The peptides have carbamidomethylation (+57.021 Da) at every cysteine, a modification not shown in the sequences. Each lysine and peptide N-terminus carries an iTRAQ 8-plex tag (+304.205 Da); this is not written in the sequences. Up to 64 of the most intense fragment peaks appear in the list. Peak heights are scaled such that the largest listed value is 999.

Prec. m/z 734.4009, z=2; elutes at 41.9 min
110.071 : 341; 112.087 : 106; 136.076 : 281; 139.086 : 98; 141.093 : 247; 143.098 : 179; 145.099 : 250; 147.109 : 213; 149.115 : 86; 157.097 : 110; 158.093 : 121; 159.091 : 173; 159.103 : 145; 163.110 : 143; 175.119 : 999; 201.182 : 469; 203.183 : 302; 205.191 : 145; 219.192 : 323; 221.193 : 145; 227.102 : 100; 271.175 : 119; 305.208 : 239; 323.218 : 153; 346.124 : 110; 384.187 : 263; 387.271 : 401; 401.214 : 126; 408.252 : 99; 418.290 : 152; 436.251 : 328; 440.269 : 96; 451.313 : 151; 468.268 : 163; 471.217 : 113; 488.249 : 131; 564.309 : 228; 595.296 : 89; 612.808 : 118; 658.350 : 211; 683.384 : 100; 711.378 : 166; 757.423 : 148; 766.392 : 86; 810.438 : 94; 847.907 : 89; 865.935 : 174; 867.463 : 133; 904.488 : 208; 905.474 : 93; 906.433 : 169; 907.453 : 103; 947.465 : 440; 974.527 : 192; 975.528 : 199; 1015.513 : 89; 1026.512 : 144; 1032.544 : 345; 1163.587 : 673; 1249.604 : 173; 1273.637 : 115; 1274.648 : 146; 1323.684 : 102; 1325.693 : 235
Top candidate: MQFVGISPER, 99%
Modified residues: only the fixed ones
Elemental formula: C58[13C]7H106N17[15N]O18S
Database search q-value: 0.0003
From protein: Dolichyl-diphosphooligosaccharide--protein glycosyltransferase subunit DAD1 (C7M84_006541, A0A3R7P460)
Position in protein: 84-93
Precursor neutral mass: 1466.787 Da
Annotation:
175.119: y1
401.214: y3
488.249: y4
658.350: y6
757.423: y7
904.488: y8
1032.544: y9
436.251: b1
564.309: b2
711.378: b3
810.438: b4
867.463: b5
158.093: y1-NH3
384.187: y3-NH3
471.217: y4-NH3
1015.513: y9-NH3
408.252: a1
683.384: a3
112.087: immonium R-NH3

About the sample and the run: Derived from Penaeus vannamei. Conditions of this sample: material: hepatopancreas; treatment: white spot syndrome virus infection; time: 12 h post infection. The sample was digested using trypsin. MS instrument: Q Exactive HF.